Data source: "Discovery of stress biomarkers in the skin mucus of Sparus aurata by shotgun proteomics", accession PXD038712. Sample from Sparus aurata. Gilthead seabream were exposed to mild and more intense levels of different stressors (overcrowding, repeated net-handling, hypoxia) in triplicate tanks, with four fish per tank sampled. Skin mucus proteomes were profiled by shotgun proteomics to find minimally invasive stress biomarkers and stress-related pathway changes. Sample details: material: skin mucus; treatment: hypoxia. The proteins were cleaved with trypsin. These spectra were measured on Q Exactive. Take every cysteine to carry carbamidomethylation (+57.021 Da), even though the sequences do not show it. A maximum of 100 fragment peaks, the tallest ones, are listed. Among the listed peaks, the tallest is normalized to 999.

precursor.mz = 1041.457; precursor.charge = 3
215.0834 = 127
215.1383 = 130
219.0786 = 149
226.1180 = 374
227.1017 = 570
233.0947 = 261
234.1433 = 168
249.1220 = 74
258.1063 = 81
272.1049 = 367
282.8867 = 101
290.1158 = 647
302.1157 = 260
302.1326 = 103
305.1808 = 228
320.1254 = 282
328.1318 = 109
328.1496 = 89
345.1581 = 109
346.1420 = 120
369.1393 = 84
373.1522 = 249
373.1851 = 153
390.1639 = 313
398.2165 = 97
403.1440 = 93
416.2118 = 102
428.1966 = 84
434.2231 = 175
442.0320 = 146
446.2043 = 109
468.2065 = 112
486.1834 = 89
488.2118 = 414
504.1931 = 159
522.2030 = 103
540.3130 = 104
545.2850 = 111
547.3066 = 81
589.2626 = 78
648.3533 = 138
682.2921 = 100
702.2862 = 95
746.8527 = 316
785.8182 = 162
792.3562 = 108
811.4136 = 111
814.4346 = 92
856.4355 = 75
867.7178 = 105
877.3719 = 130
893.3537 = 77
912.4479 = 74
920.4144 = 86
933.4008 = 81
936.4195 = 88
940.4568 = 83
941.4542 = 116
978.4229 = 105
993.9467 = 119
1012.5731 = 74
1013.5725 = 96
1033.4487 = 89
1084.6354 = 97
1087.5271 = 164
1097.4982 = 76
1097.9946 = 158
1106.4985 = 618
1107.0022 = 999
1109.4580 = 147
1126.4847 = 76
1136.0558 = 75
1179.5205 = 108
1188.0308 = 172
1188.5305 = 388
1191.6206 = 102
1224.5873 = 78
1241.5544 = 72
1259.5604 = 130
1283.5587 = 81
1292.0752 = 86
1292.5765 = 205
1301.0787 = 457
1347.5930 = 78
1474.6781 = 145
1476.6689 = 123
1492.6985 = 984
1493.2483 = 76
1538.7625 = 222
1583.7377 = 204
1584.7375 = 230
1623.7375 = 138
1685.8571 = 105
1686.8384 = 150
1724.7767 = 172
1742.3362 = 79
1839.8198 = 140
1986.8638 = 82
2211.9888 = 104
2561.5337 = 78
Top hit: MASMTPEYPQFDTMPGNHFEYTLEASK, 99%
Modifications: none
Molecular formula: C138H200N32O45S3
Theoretical neutral mass: 3121.3507 Da
Matched intensity: 68%
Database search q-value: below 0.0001
From protein: Grainyhead-like transcription factor 1 (GRHL1, A0A671YQB3)
Protein positions: 229-255
Protein's organism: Sparus aurata
Neutral mass: 3121.349 Da
Marked peaks: [(234.1433, "y2 +SK"), (305.1808, "y3 +A"), (434.2231, "y4 +E"), (547.3066, "y5 +L"), (648.3533, "y6 +T"), (811.4136, "y7 +Y"), (940.4568, "y8 +E"), (1087.5271, "y9 +F"), (1224.5873, "y10 +H"), (1492.6985, "y13 +PGN"), (746.8527, "y13(2+)"), (1623.7375, "y14 +M"), (1724.7767, "y15 +T"), (1839.8198, "y16 +D"), (920.4144, "y16(2+)"), (1986.8638, "y17 +F"), (993.9467, "y17(2+)"), (2211.9888, "y19 +PQ"), (1106.4985, "y19(2+)"), (1188.0308, "y20(2+) +Y"), (1301.0787, "y22(2+) +PE"), (290.1158, "b3 +MAS"), (522.2030, "b5 +MT"), (416.2118, "y4-18"), (1474.6781, "y13-18"), (1097.4982, "y19-18(2+)"), (1097.9946, "y19-17(2+)"), (1179.5205, "y20-17(2+)"), (1292.0752, "y22-18(2+)"), (1292.5765, "y22-17(2+)"), (272.1049, "b3-18"), (403.1440, "b4-18"), (504.1931, "b5-18"), (893.3537, "b8-18"), (215.0834, "int(MT-18)"), (215.1383, "int(TL)"), (219.0786, "int(SM)"), (226.1180, "int(PQ)"), (227.1017, "int(PE)"), (233.0947, "int(MT)"), (302.1157, "int(SMT-18)"), (320.1254, "int(SMT)"), (328.1496, "int(TPE)"), (373.1851, "int(PQF)"), (390.1639, "int(PEY)"), (488.2118, "int(PQFD)"), (589.2626, "int(PQFDT)"), (682.2921, "int(PGNHFE)"), (1107.0022, "y19(2+) M+1"), (1188.5305, "y20(2+) M+1")]